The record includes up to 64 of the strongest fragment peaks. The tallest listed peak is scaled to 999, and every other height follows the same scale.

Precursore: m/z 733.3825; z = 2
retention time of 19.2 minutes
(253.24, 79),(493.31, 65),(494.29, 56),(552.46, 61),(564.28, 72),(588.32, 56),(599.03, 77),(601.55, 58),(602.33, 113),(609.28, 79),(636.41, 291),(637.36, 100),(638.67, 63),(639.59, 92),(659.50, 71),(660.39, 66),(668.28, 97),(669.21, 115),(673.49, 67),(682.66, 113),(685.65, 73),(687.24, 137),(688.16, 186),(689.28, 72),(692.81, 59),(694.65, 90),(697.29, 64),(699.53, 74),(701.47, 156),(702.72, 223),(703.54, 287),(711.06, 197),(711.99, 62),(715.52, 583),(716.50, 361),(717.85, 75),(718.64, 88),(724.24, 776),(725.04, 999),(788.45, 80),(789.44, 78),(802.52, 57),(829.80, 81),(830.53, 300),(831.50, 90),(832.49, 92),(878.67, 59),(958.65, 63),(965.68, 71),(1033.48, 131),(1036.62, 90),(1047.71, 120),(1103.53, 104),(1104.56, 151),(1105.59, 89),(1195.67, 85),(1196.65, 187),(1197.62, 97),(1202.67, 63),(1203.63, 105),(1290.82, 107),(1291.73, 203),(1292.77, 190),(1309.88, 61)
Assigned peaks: 636.41 = y5, 878.67 = y7, 965.68 = y8, 1036.62 = y9, 1196.65 = y10, 599.03 = y10²⁺, 588.32 = b5, 701.47 = b6, 830.53 = b7, 958.65 = b8, 1291.73 = b11, 253.24 = b2-NH3, 673.49 = a6, 802.52 = a7, 724.24 = p-H2O²⁺, 637.36 = y5 isotope, 831.50 = b7 isotope, 1197.62 = y10 isotope, 1292.77 = b11 isotope
Sequence: LRC[+57.0215]ASIQ[+0.9840]KFGER - probable
Mods: carbamidomethylation on C3 and deamidation on Q7
Monoisotopic mass: 1464.7507 Da
Precursor error: -0.2 ppm
Intensity explained: 33%
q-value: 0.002
Protein: Albumin (ALB, P02769)
Species: Bos taurus
Stretches of unproven order: L1-R2, F9-E11

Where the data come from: The sample derives from Staphylococcus aureus. Conditions of this sample: genotype: srtA deletion; treatment: albumin bait; extract: albumin pull-down. Proteolysis was carried out with trypsin. Spectra from LTQ Orbitrap Elite, fragmentation method CID. Low-resolution MS/MS; allow 0.5 m/z on fragment masses.